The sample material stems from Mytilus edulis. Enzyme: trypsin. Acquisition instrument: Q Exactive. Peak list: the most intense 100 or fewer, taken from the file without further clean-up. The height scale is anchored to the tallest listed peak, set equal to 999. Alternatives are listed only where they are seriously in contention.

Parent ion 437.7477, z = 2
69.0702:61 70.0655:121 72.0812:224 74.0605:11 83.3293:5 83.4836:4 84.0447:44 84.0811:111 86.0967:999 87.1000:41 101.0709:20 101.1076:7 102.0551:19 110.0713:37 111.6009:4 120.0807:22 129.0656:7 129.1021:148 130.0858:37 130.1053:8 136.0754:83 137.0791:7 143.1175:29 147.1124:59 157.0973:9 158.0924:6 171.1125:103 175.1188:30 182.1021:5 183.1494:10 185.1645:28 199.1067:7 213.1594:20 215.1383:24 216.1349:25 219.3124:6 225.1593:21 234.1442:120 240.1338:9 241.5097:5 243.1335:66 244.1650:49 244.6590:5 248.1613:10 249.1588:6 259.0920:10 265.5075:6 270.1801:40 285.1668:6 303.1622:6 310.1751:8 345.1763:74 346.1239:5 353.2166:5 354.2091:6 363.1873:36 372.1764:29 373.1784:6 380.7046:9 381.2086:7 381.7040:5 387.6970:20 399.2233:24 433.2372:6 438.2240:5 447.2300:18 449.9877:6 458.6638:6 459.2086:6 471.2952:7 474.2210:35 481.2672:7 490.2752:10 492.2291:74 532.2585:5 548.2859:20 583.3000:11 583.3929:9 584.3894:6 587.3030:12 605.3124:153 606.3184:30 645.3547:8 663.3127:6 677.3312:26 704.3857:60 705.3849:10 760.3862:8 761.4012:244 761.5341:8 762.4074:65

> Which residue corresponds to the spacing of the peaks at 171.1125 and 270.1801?
The distance between the peaks is 99.0676, which fits the residue mass of valine (V), 99.0684.

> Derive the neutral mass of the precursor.
The neutral mass is 873.481 Da, from (m/z − 1.00728) × 2.

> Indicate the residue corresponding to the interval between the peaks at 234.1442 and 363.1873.
Between the peaks lies a gap of 129.0431, matching glutamate (E), for which the residue mass is 129.0426.

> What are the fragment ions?
- 147.1124: y1+
- 234.1442: y2+
- 363.1873: y3+
- 492.2291: y4+
- 605.3124: y5+
- 303.1622: y5++
- 704.3857: y6+
- 761.4012: y7+
- 171.1125: b2+
- 270.1801: b3+
- 129.1021: y1-H2O+
- 130.0858: y1-NH3+
- 216.1349: y2-H2O+
- 345.1763: y3-H2O+
- 474.2210: y4-H2O+
- 587.3030: y5-H2O+
- 143.1175: a2+
- 157.0973: GV internal
- 185.1645: VL-CO internal
- 213.1594: VL internal
- 215.1383: LE-CO internal
- 243.1335: LE internal
- 259.0920: EE internal
- 346.1239: EES internal
- 372.1764: LEE internal
- 399.2233: GVLE internal
- 459.2086: LEES internal
- 72.0812: Imm-V
- 84.0447: Imm-E-H2O
- 84.0811: Imm-K-NH3
- 86.0967: Imm-L/I
- 101.1076: Imm-K
- 102.0551: Imm-E
- 87.1000: Imm-L/I iso1
- 130.1053: y1-H2O+ iso1
- 373.1784: LEE internal iso1
- 606.3184: y5+ iso1
- 705.3849: y6+ iso1
- 762.4074: y7+ iso1

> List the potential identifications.
1. IGVLEESK [very high, 99%]

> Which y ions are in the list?
y1, y2, y3, y4, y5, y6 and y7.

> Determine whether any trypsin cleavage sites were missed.
None.

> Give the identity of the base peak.
m/z 86.0967, ion Imm-L/I, the immonium ion of leucine or isoleucine.

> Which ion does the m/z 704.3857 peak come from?
m/z 704.3857 is identified as y6+, representing the last 6 residues (VLEESK), charge 1+.